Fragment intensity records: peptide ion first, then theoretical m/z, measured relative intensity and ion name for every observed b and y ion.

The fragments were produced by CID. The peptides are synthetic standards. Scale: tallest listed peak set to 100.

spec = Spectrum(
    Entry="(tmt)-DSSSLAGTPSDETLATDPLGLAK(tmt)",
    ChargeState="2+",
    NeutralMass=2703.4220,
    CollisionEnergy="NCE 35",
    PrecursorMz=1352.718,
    productMz=np.array([376.2757,432.2292,447.3128,519.2612,560.3969,606.2932,617.4184,719.3773,730.5024,790.4144,827.5552,847.4359,942.5822,948.4836,1043.6299,1114.6670,1227.7510,1247.5953,1328.7987,1376.6379,1457.8413,1477.6855,1572.8682,1590.7697,1659.9003,1661.8068,1756.9530,1762.8544,1877.8813,1915.0221,1986.0593]),
    I=np.array([1.0,1.0,5.0,2.0,2.0,6.0,8.0,12.0,1.0,14.0,100.0,9.0,5.0,20.0,8.0,10.0,4.0,23.0,4.0,2.0,13.0,3.0,3.0,6.0,1.0,5.0,21.0,3.0,45.0,6.0,3.0]),
    label=["y1","b2","y2","b3","y3","b4","y4","b5","y5","b6","y6","b7","y7","b8","y8","y9","y10","b11","y11","b12","y12","b13","y13","b14","y14","b15","y15","b16","b17","y17","y18"]
)

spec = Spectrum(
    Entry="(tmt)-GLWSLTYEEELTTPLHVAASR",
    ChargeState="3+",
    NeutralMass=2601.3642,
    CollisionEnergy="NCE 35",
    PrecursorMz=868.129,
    productMz=np.array([287.1917,320.6799,333.1881,377.2219,400.2757,404.2252,425.7483,476.2722,503.2936,526.7960,583.3380,586.3550,640.3525,647.8593,673.3871,712.3806,753.4366,776.9019,786.4711,850.4894,858.4336,887.5188,908.9574,951.5370,1050.5822,1052.5847,1100.0804,1102.0552,1135.5990,1165.6688,1171.1176,1179.6248,1214.6335,1294.7114,1308.6674,1423.7540,1437.7100,1550.7939,1552.7965,1651.8417]),
    I=np.array([1.0,2.0,2.0,2.0,4.0,10.0,7.0,6.0,9.0,3.0,5.0,9.0,10.0,4.0,9.0,2.0,5.0,5.0,27.0,100.0,9.0,27.0,2.0,32.0,33.0,46.0,16.0,3.0,6.0,14.0,6.0,20.0,1.0,4.0,7.0,3.0,15.0,5.0,2.0,2.0]),
    label=["b1","y6^2+","y3","y7^2+","b2","y4","y8^2+","y9^2+","y5","y10^2+","y11^2+","b3","y6","y12^2+","b4","y13^2+","y7","y14^2+","b5","y8","y15^2+","b6","y16^2+","y9","b7","y10","b17^2+","y19^2+","b18^2+","y11","b19^2+","b8","b20^2+","y12","b9","y13","b10","b11","y14","b12"]
)

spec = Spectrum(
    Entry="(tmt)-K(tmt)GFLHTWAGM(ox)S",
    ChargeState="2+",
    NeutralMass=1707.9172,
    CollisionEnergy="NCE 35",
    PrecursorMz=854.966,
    productMz=np.array([310.1067,381.1439,403.1685,521.3341,561.7555,567.2231,571.8580,587.4281,644.4496,664.8976,668.2708,700.4162,728.9269,791.5180,802.4446,805.3298,904.6021,918.4138,1041.6610,1065.4822,1122.5037,1142.7086,1328.7880,1399.8251,1456.8466]),
    I=np.array([1.0,3.0,1.0,23.0,2.0,8.0,37.0,15.0,6.0,43.0,9.0,96.0,56.0,18.0,100.0,16.0,22.0,3.0,33.0,2.0,6.0,15.0,1.0,1.0,1.0]),
    label=["y3","y4","y7^2+","b5^2+","y10^2+","y5","b6^2+","b1","b2","b7^2+","y6","b8^2+","b9^2+","b3","b10^2+","y7","b4","y8","b5","y9","y10","b6","b7","b8","b9"]
)

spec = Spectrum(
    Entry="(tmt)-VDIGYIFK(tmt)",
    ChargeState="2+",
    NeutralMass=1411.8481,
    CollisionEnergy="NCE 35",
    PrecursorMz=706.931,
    productMz=np.array([329.2386,376.2757,444.2656,523.3442,557.3496,614.3711,636.4282,777.4344,799.4915,856.5130,890.5185,969.5970,1037.5869,1084.6240]),
    I=np.array([14.0,19.0,100.0,36.0,20.0,16.0,23.0,27.0,12.0,54.0,24.0,67.0,12.0,35.0]),
    label=["b1","y1","b2","y2","b3","b4","y3","b5","y4","y5","b6","y6","b7","y7"]
)

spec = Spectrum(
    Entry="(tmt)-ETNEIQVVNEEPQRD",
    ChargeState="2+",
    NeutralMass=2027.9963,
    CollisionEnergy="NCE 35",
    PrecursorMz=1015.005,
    productMz=np.array([290.1459,359.2128,418.2045,460.2605,493.7305,515.2573,574.3034,644.2998,663.8361,703.3460,728.3574,773.3424,785.3788,816.4301,835.9026,887.3854,944.4886,986.4537,1043.5570,1085.5222,1142.6255,1213.5808,1256.6685,1326.6648,1385.7109,1455.7074,1514.7535,1569.7504,1670.7980]),
    I=np.array([1.0,24.0,2.0,16.0,2.0,100.0,20.0,50.0,1.0,97.0,1.0,15.0,2.0,62.0,4.0,54.0,79.0,53.0,56.0,31.0,43.0,27.0,18.0,28.0,19.0,5.0,26.0,5.0,9.0]),
    label=["y2","b1","y3","b2","y8^2+","y4","b3","y5","y11^2+","b4","y12^2+","y6","y13^2+","b5","y14^2+","y7","b6","y8","b7","y9","b8","y10","b9","y11","b10","y12","b11","y13","y14"]
)

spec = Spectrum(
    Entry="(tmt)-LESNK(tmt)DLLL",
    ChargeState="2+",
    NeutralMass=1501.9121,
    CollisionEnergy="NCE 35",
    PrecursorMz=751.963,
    productMz=np.array([343.2543,472.2969,473.2970,515.8185,559.3289,573.3320,580.8398,629.8740,673.3718,686.4160,830.5549,944.5978,1030.6298,1031.6299,1160.6724]),
    I=np.array([5.0,9.0,2.0,5.0,2.0,100.0,2.0,55.0,5.0,64.0,2.0,2.0,1.0,9.0,6.0]),
    label=["b1","b2","y4","b5^2+","b3","b6^2+","y8^2+","b7^2+","b4","b8^2+","y5","y6","b5","y7","y8"]
)

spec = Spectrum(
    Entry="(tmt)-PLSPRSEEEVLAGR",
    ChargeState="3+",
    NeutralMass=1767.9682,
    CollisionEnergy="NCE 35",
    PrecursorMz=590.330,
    productMz=np.array([175.1190,232.1404,303.1775,390.7501,416.2616,434.2661,440.3070,498.7874,515.3300,527.3391,563.3087,573.2991,621.8255,624.3918,627.8300,644.3726,665.3415,677.3642,721.8835,733.9062,769.4248,773.4152,780.4929,797.9355,902.4578,989.4898]),
    I=np.array([7.3,5.5,10.9,23.6,29.1,7.3,21.8,36.4,52.7,52.7,47.3,12.7,20.0,3.6,100.0,45.5,10.9,78.2,21.8,65.5,50.9,41.8,3.6,56.3,10.9,25.5]),
    label=["y1","y2","y3","b5^2+","y4","b6^2+","b2","b7^2+","y5","b3","b8^2+","y10^2+","y11^2+","b4","b9^2+","y6","y12^2+","b10^2+","y13^2+","b11^2+","b12^2+","y7","b5","b13^2+","y8","y9"]
)

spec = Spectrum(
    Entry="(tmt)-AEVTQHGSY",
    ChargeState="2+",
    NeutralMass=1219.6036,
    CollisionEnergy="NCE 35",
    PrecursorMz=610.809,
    productMz=np.array([182.0812,301.2073,326.1347,430.2499,448.2454,460.7090,463.1936,476.7561,520.2722,529.3184,591.2521,630.3660,692.2998,758.4246,791.3682,895.4835]),
    I=np.array([2.0,2.0,2.0,9.0,48.0,1.0,26.0,74.0,100.0,24.0,2.0,9.0,3.0,65.0,3.0,10.0]),
    label=["y1","b1","y3","b2","b6^2+","y8^2+","y4","b7^2+","b8^2+","b3","y5","b4","y6","b5","y7","b6"]
)

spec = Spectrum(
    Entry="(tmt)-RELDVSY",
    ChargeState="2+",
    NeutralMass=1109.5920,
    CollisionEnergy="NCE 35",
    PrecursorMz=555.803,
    productMz=np.array([182.0812,269.1132,372.2161,386.2713,421.7503,465.2663,483.2086,515.3139,628.3979,743.4249,842.4933,929.5254]),
    I=np.array([3.0,6.0,100.0,2.0,11.0,21.0,1.0,6.0,2.0,6.0,4.0,2.0]),
    label=["y1","y2","b4^2+","b1","b5^2+","b6^2+","y4","b2","b3","b4","b5","b6"]
)

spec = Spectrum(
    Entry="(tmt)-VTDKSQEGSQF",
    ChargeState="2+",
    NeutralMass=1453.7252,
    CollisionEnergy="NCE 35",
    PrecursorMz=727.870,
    productMz=np.array([294.1448,381.1768,438.1983,455.7169,509.2744,513.2303,537.7851,545.3132,563.7542,567.2409,581.3011,645.3304,673.4082,695.2995,760.4402,782.3315,888.4988,1017.5414,1074.5629,1161.5948]),
    I=np.array([6.0,3.0,6.0,1.0,5.0,3.0,4.0,5.0,6.0,9.0,9.0,100.0,18.0,13.0,9.0,7.0,28.0,34.0,12.0,24.0]),
    label=["y2","y3","y4","y8^2+","b7^2+","y9^2+","b8^2+","b3","y10^2+","y5","b9^2+","b10^2+","b4","y6","b5","y7","b6","b7","b8","b9"]
)

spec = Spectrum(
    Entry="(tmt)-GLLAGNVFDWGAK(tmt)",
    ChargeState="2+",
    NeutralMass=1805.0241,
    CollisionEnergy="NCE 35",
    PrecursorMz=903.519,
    productMz=np.array([287.1917,376.2757,400.2757,447.3128,504.3343,513.3598,584.3969,641.4184,690.4136,755.4613,805.4406,854.5297,952.5090,1001.5981,1051.5774,1116.6251,1165.6204,1222.6418,1293.6790,1302.7043,1359.7258,1406.7629,1430.7629,1519.8470]),
    I=np.array([5.0,10.0,14.0,5.0,14.0,21.0,18.0,6.0,100.0,16.0,11.0,19.0,21.0,9.0,7.0,87.0,6.0,21.0,20.0,8.0,4.0,10.0,8.0,3.0]),
    label=["b1","y1","b2","y2","y3","b3","b4","b5","y4","b6","y5","b7","y6","b8","y7","b9","y8","y9","y10","b10","b11","y11","b12","y12"]
)

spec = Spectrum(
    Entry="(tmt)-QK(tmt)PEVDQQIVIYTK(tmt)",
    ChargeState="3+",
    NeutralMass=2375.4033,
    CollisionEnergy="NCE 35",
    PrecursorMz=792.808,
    productMz=np.array([358.2288,376.2757,377.2390,471.2946,477.3234,520.8289,578.3423,640.3867,642.3716,706.4009,715.4867,753.4708,762.9429,812.5394,831.4692,852.5392,869.0192,941.5820,950.5508,965.6233,1010.0981,1040.6505,1093.6819,1155.6774,1221.7405,1283.7360,1336.7673,1411.7946,1435.8358,1524.8787]),
    I=np.array([3.0,10.0,1.0,6.0,19.0,3.0,74.0,48.0,13.0,77.0,4.0,45.0,100.0,58.0,1.0,37.0,63.0,3.0,17.0,11.0,2.0,2.0,4.0,4.0,12.0,2.0,1.0,2.0,1.0,1.0]),
    label=["b1","y1","y4^2+","b4^2+","y2","b5^2+","b6^2+","y3","b7^2+","b8^2+","b2","y4","b9^2+","b3","y12^2+","y5","b11^2+","b4","b12^2+","y6","y13^2+","b5","y7","b6","y8","b7","y9","b8","y10","b9"]
)